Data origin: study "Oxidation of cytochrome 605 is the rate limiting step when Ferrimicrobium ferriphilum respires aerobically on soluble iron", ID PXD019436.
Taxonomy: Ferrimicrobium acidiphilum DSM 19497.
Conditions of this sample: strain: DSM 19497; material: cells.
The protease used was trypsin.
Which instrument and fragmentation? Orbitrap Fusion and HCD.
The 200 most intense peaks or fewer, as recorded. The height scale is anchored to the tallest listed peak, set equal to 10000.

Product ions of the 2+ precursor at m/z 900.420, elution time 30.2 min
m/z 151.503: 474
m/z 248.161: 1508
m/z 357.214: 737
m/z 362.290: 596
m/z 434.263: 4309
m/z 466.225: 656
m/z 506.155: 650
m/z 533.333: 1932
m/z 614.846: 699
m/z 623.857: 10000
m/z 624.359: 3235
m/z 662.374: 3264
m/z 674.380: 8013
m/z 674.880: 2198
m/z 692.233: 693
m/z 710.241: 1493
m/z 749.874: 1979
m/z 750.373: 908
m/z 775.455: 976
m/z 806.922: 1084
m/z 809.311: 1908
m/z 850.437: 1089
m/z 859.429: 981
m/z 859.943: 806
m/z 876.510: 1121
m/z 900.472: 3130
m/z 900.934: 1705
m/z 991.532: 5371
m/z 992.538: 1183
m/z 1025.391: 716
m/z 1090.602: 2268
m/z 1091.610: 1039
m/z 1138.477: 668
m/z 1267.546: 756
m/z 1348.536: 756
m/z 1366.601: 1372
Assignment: DADC[+47.9847]TRVDTIEVSVTK
Posterior probability: 0.85
Competing matches: anything else (prob. 0.15)
Modifications: trioxidation on C4 | Theoretical neutral mass: 1798.8255 Da
Interpreted peaks:
- 248.161: y2+
- 434.263: y4+
- 533.333: y5+
- 614.846: y11-H2O++
- 623.857: y11++
- 624.359: y11++ isotope
- 662.374: y6+
- 674.380: y12++
- 674.880: y12++ isotope
- 692.233: b6-H2O+
- 710.241: b6+
- 749.874: y13++
- 750.373: y13++ isotope
- 775.455: y7+
- 809.311: b7+
- 876.510: y8+
- 991.532: y9+
- 992.538: y9+ isotope
- 1025.391: b9+
- 1090.602: y10+
- 1091.610: y10+ isotope
- 1138.477: b10+
- 1366.601: b12+